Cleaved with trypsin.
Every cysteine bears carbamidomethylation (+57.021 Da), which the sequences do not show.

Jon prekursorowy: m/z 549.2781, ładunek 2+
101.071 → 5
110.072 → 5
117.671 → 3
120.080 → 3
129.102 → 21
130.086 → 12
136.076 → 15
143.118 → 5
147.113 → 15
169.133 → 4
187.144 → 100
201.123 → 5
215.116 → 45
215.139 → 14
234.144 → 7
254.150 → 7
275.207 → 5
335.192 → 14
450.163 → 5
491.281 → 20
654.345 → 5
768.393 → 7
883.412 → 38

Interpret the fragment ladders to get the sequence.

The precursor appears at m/z 549.2781 with charge 2+; its neutral mass is 1096.542 Da.

Take water plus a proton (19.018) as the start and read the y series from the C-terminus:
y1 147.113: +128.095 = K
y2 234.144: +87.031 = S
y3 335.192: +101.048 = T
y 491.281: +156.089 = a gap, perhaps R, or G + V
y 654.345: +163.064 = Y
y 768.393: +114.048 = N
y 883.412: +115.019 = D
From the last y ion to the whole peptide (MH+): 214.14 = a gap, perhaps L/I + T

Sequence with mass gaps: <214.14>DNY<156.089>TSK.

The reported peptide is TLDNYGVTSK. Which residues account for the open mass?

214.14 Da is TL, whose residues add up to 214.132.
156.089 Da is GV, whose residues add up to 156.090.
Peptide mass: 1096.540 Da (calculated).

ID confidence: very high, 99%
Assignments: 129.102 = y1-H2O, 130.086 = y1-NH3, 136.076 = Y immonium, 147.113 = y1, 187.144 = a2, 201.123 = internal VT, 215.139 = b2, 234.144 = y2, 335.192 = y3, 450.163 = internal DNYG, 491.281 = y5, 654.345 = y6, 768.393 = y7, 883.412 = y8